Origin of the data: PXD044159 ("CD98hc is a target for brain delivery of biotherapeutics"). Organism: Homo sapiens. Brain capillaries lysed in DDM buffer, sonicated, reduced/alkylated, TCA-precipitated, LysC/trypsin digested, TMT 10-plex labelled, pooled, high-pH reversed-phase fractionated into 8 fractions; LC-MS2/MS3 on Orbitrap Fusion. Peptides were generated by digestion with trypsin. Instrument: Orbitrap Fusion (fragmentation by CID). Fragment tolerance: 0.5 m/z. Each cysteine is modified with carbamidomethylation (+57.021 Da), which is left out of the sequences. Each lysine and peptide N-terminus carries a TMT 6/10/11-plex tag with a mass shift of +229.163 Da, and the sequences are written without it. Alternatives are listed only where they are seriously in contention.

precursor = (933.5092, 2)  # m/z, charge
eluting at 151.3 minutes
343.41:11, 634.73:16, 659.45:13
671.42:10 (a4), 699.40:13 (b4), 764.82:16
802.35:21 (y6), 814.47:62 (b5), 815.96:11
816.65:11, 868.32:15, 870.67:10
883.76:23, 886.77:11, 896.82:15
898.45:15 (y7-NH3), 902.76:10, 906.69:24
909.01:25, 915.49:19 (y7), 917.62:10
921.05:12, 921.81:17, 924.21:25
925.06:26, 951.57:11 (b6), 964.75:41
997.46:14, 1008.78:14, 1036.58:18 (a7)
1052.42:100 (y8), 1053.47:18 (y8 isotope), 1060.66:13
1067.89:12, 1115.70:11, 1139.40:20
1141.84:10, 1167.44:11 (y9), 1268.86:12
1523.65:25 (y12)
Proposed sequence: IENIDHLGFFIYR (confidence 99%)
Modifications: only the fixed ones | Monoisotopic mass: 1865.0039 Da | Precursor error: -0.0 ppm | Backbone bonds with an ion: 5 of 12 | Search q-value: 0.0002 | Source protein: Integral membrane protein 2B (ITM2B, Q9Y287)